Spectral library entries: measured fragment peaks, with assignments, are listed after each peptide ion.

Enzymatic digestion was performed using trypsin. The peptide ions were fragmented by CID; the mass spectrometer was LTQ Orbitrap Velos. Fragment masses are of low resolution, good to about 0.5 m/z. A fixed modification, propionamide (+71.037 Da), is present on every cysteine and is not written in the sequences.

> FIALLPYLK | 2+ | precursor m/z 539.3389
#1 233.13/20 (a2)
#2 261.10/20 (b2 or y4++)
#3 332.19/10 (b3)
#4 417.22/4 (a4)
#5 445.32/9 (b4)
#6 446.39/1 (b4 13C)
#7 457.05/1
#8 506.19/1
#9 513.39/2
#10 520.32/16 (y4)
#11 521.24/4 (y4 13C)
#12 522.09/1
#13 530.48/4
#14 558.36/8 (b5)
#15 559.37/1 (b5 13C)
#16 633.46/20 (y5)
#17 634.50/4 (y5 13C)
#18 746.56/15 (y6)
#19 747.61/3 (y6 13C)
#20 817.58/100 (y7)
#21 818.58/20 (b7)
#22 930.74/1
#23 931.67/2 (b8)
Certainty: 99%

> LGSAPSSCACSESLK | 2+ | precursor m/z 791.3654
#1 240.17/2
#2 283.11/3
#3 284.15/1
#4 301.11/1
#5 311.06/5
#6 329.07/3
#7 335.23/1
#8 347.25/2
#9 476.30/1
#10 495.37/2 (b6-H2O)
#11 521.35/2
#12 526.31/1
#13 538.32/2
#14 563.34/5 (y5)
#15 564.35/2 (y5 13C)
#16 565.49/1
#17 582.32/2
#18 609.37/3
#19 618.25/6
#20 618.90/2
#21 620.43/1
#22 627.45/100 (y11++)
#23 628.40/2
#24 639.04/2
#25 642.38/1
#26 644.53/1
#27 652.36/3
#28 653.60/3
#29 654.45/1
#30 663.01/21 (y12++)
#31 688.57/2
#32 691.44/1
#33 697.45/4
#34 698.72/1
#35 703.46/2
#36 706.17/2
#37 706.83/1
#38 712.40/1
#39 726.22/2
#40 727.49/1
#41 729.93/2
#42 734.97/6 (y14++)
#43 736.38/1
#44 737.40/8 (y6)
#45 738.43/3 (y6 13C)
#46 741.71/1
#47 745.08/10
#48 746.58/1
#49 750.86/1
#50 754.17/1
#51 755.48/6
#52 756.49/4
#53 759.74/3
#54 761.98/2
#55 763.63/2
#56 764.59/2
#57 765.56/2
#58 767.56/2
#59 768.50/1
#60 773.53/19
#61 774.39/5 (b8)
#62 776.94/1
#63 781.42/5
#64 782.51/13 (parent-H2O++)
#65 808.45/8 (y7)
#66 809.54/2 (y7 13C)
#67 811.46/2
#68 827.49/1
#69 831.79/1
#70 845.52/2
#71 894.43/2
#72 895.43/2
#73 898.53/2
#74 907.18/1
#75 982.48/10 (y8)
#76 983.51/3 (y8 13C)
#77 999.63/4
#78 1001.29/1
#79 1019.51/2
#80 1022.50/4
#81 1023.64/1
#82 1069.54/9 (y9)
#83 1070.50/5 (y9 13C)
#84 1123.56/1
#85 1124.58/1
#86 1156.64/5 (y10)
#87 1157.55/3 (y10 13C)
#88 1203.71/1
#89 1217.63/1
#90 1218.62/2
#91 1235.55/4
#92 1236.66/3
#93 1253.63/58 (y11)
#94 1254.61/31 (y11 13C)
#95 1272.77/3
#96 1294.69/2
#97 1295.69/1
#98 1417.68/2
#99 1418.72/1
#100 1435.70/2 (b14)
Certainty: 99%